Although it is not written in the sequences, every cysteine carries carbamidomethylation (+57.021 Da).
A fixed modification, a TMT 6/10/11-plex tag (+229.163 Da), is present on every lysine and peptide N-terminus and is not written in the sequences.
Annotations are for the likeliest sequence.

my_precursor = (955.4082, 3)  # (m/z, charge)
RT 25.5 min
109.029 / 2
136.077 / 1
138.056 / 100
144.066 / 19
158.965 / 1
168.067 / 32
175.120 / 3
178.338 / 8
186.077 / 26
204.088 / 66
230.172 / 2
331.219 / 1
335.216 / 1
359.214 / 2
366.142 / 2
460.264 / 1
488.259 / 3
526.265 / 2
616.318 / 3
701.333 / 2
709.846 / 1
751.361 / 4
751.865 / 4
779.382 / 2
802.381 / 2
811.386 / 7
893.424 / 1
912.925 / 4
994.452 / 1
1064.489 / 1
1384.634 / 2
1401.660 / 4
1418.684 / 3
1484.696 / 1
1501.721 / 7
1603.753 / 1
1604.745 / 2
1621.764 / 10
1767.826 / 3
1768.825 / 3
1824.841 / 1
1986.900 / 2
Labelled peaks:
Y immonium: 136.08
ox HexNAc fragment: 138.06
ox HexNAc fragment: 144.07
ox HexNAc-2H2O: 168.07
y1: 175.12
ox HexNAc-H2O: 186.08
ox HexNAc: 204.09
whole tag: 230.17
a1: 331.22
b1: 359.21
ox HexHexNAc: 366.14
a2: 460.26
b2: 488.26
y4: 526.27
b3: 616.32
Y0^2: 709.85
b4: 779.38
Y1^2: 811.39
b5: 893.42
Y2^2: 912.93
b7-17: 1064.49
Y0: 1418.68
Y1: 1621.76
Y1+Fuc: 1767.83
Y1+Fuc iso1: 1768.83
Y2: 1824.84
Y3: 1986.90
Peptide call: EEQYN[Glycan:HexNAc4Hex3Fuc1]STYR via the M+1 peak - fairly high
PTMs: an N-glycan of composition HexNAc4Hex3Fuc1 on N5; Bond coverage: 6 of 8; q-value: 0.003

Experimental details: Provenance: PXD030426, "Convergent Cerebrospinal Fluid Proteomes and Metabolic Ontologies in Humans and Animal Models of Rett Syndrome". Species in the dataset: Homo sapiens and Rattus norvegicus. Peptides were produced with trypsin as the protease. Fragment spectra were generated by HCD and measured on Orbitrap Fusion Lumos.